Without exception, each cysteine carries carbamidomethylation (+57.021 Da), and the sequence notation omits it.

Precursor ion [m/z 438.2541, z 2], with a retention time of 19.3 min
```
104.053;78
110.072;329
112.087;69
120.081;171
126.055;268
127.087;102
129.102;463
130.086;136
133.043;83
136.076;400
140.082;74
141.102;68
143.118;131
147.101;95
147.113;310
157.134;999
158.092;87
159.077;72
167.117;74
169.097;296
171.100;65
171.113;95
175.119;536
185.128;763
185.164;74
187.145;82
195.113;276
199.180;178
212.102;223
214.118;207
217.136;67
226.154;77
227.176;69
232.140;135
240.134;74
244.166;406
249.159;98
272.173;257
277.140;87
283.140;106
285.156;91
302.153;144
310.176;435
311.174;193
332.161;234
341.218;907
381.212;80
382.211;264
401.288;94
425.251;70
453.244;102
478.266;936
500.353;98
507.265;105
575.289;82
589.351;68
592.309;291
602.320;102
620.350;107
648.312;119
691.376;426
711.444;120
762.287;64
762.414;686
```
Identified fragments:
a2: 157.134
y4: 478.266
b2: 185.128
y7: 762.414
y1-H2O: 129.102
y2: 310.176
y6: 691.376
Imm-Y: 136.076
y1: 147.113
int PA: 169.097
y5: 592.309
int AVNP: 382.211
int PAY: 332.161
int NP: 212.102
int VN: 214.118
int VNP: 311.174
y1-NH3: 130.086
int AV-CO: 143.118
int NPA: 283.140
int AV: 171.113
int AVN: 285.156
y3: 381.212
b2-H2O: 167.117
int PA-CO: 141.102
Rank 1: IAVNPAYK
Confidence: 99%
Modified residues: none
Calculated monoisotopic mass: 874.4913 Da
Share of listed intensity explained: 56%
Bonds covered: 7 of 7
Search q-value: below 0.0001
Precursor neutral mass: 874.494 Da
Stretches of unproven order: none

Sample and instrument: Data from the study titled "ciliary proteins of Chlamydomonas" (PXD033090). The sample originates from Chlamydomonas reinhardtii. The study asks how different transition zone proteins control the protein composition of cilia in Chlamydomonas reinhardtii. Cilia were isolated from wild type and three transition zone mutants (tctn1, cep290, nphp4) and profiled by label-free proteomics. Recorded for this sample: strain: 21gr (CC-1690, mt+); genotype: wild type; material: cilia. Digest: trypsin. Fragment spectra were generated by HCD and measured on Q Exactive HF.